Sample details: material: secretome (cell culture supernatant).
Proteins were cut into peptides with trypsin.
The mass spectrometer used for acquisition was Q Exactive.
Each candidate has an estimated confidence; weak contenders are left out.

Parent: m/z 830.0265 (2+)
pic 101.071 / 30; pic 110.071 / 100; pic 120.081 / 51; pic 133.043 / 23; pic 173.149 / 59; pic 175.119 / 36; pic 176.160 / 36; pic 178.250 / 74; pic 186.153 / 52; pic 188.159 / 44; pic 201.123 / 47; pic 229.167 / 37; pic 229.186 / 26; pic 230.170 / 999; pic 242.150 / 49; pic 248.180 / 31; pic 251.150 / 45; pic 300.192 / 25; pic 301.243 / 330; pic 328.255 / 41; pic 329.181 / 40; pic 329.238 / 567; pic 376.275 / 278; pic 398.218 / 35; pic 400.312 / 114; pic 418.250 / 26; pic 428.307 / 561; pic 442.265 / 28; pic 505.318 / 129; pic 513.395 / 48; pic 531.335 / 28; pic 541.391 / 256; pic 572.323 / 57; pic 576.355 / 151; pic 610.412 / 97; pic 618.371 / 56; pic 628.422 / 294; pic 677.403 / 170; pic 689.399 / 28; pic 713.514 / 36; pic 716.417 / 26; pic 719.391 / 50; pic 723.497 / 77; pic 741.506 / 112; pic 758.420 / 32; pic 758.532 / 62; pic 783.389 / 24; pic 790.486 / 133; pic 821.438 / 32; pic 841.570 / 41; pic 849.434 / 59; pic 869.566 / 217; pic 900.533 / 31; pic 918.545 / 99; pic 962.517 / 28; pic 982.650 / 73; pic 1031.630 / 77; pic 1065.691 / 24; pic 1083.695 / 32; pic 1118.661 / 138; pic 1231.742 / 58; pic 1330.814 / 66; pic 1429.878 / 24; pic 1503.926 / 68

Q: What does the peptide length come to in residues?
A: 11 residues.

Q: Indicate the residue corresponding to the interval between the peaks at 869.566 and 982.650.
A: The difference is 113.084, which corresponds to leucine or isoleucine (L/I), residue mass 113.084.

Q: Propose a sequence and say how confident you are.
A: [TMT6plex]-VVISLQLTAEK[TMT6plex] (0.99)

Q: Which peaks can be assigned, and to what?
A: 101.071 -> Q immonium | 201.123 -> int(IS) | 230.170 -> intact tag | 242.150 -> int(LQ) | 300.192 -> int(VIS) | 301.243 -> a1 | 329.181 -> int(SLQ) | 329.238 -> b1 | 376.275 -> y1 | 400.312 -> a2 | 428.307 -> b2 | 442.265 -> int(ISLQ) | 505.318 -> y2 | 513.395 -> a3 | 541.391 -> b3 | 576.355 -> y3 | 610.412 -> b4-H2O | 628.422 -> b4 | 677.403 -> y4 | 713.514 -> a5 | 723.497 -> b5-H2O | 741.506 -> b5 | 790.486 -> y5 | 841.570 -> a6 | 869.566 -> b6 | 900.533 -> y6-H2O | 918.545 -> y6 | 982.650 -> b7 | 1031.630 -> y7 | 1065.691 -> b8-H2O | 1083.695 -> b8 | 1118.661 -> y8 | 1231.742 -> y9 | 1330.814 -> y10

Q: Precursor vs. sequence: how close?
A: The m/z should be 830.0265 in theory, so the error is 0.0 ppm.

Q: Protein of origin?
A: Peroxiredoxin-6 (PRDX6, P30041), residues 163 to 173.

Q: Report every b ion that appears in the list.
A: b1, b2, b3, b4, b5, b6, b7 and b8.

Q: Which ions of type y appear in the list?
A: y1, y2, y3, y4, y5, y6, y7, y8, y9 and y10.